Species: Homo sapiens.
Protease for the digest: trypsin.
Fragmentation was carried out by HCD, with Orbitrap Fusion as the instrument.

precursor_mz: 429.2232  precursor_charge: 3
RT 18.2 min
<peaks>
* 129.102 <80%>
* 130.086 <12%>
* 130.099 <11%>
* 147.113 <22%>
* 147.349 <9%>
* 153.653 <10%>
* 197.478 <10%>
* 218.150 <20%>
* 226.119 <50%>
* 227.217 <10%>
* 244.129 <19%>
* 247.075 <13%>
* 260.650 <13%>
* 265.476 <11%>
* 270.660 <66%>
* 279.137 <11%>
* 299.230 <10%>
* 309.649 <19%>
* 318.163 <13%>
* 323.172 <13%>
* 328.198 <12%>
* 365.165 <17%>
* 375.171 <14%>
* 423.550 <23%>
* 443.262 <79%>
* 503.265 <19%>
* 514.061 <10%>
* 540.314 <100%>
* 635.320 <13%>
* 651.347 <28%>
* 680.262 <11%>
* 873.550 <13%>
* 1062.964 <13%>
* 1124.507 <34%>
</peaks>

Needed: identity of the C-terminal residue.
Lysine, i.e. K.

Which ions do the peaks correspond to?
* 147.113 = y1 +K
* 218.150 = y2 +A
* 443.262 = y4 +PQ
* 540.314 = y5 +P
* 270.660 = y5 2+
* 244.129 = b2 +DK
* 503.265 = b4 +KM
* 309.649 = b5 2+ +D
* 129.102 = y1-H2O
* 130.086 = y1-NH3
* 328.198 = y3-H2O
* 651.347 = y6-NH3
* 226.119 = b2-H2O
* 365.165 = b6-NH3 2+
* 423.550 = precursor-NH3 3+
* 247.075 = internal-MD
* 323.172 = internal-QPP
* 375.171 = internal-KMD

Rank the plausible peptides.
- DKKMDQPPQAK: 99%

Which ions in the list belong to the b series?
b2, b4 and b5.

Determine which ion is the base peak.
The peak at m/z 540.314 belongs to y5, i.e. the last 5 residues (PPQAK), charge 1+.

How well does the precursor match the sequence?
Error -1.4 ppm vs. calculated m/z 429.2238.